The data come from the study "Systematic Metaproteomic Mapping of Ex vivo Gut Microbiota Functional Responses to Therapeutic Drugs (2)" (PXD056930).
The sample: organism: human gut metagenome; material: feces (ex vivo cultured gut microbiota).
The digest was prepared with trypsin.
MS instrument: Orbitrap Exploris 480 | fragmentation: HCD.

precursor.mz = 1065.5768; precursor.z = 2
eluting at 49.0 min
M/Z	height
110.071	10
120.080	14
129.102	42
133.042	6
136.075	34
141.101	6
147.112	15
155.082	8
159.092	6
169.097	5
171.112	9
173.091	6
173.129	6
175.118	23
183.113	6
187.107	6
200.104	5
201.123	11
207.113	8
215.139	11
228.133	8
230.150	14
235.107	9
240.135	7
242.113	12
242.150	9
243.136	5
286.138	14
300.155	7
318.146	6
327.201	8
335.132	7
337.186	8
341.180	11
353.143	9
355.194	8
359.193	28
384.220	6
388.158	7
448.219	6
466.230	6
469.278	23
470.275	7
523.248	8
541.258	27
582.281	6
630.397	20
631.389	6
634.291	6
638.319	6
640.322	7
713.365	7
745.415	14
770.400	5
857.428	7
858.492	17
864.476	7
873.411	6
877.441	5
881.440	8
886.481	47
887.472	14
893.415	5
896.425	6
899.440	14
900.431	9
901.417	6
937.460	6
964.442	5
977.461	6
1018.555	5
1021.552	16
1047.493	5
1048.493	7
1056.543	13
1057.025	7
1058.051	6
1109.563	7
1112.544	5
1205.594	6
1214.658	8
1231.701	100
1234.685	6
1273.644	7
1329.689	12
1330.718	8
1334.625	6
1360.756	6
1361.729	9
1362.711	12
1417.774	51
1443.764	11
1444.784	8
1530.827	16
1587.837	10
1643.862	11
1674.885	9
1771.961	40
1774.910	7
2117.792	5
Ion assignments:
136.075,imm(Y)
155.082,PG internal
171.112,LG internal
173.091,AT internal
173.129,SL-CO internal
175.118,y1
183.113,SL-H2O internal
201.123,SL internal
215.139,TL internal
230.150,b2
242.113,PGS internal
242.150,VAA internal
286.138,DVA internal
300.155,LGE internal
337.186,KEP-H2O internal
341.180,b3-H2O
355.194,KEP internal
359.193,b3
541.258,PGSLGE internal
582.281,b6-H2O
630.397,y6
713.365,b7
745.415,y7
770.400,b8
858.492,y8
881.440,b9-H2O
886.481,y17++
899.440,b9
1021.552,y9
1109.563,b11
1214.658,y11-NH3
1231.701,y11
1360.756,y12
1417.774,y13
1530.827,y14
1674.885,y16
1771.961,y17
Peptide call: TKEPGSLGEPLYLDVAATLR 99%
Modifications: none; Elemental formula: C95H156N24O31; Monoisotopic mass: 2129.1368 Da; Precursor mass error: +1.0 ppm; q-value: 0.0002